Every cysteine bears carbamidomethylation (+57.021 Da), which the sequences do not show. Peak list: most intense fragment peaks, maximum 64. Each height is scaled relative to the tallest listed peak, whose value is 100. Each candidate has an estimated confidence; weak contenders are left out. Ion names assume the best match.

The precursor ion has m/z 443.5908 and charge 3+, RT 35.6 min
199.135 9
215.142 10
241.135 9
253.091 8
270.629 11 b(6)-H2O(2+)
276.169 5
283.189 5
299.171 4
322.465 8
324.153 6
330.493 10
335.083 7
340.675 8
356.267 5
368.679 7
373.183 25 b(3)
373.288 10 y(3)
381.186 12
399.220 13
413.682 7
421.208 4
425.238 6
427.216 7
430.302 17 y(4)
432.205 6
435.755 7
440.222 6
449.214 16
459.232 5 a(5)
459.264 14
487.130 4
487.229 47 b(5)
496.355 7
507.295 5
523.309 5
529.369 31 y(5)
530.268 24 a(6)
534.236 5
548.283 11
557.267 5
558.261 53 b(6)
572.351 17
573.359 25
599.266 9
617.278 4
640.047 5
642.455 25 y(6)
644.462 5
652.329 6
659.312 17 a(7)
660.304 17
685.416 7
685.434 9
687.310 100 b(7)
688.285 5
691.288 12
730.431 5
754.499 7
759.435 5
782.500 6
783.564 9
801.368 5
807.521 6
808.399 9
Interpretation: TRDGGAEIVGLLK
Assignment confidence: very strong
PTMs: none
Error: +3.5 ppm
Intensity explained: 47%
Backbone bonds with an ion: 7 of 12
Source protein: Malate dehydrogenase (mdh, Q57AX1)
Taxon: Brucella abortus
Order taken from the database: T1-D3, L11-K13

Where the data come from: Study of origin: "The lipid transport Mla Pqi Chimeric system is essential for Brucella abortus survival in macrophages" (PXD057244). The specimen is from Brucella abortus. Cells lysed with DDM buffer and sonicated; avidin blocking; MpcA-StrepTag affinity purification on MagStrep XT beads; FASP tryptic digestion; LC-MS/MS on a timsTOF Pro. Recorded for this sample: material: cell lysate; extract: Strep-tag affinity pull-down of MpcA (MagStrep XT beads). The protein sample was treated with trypsin for digestion. Instrument = timsTOF Pro.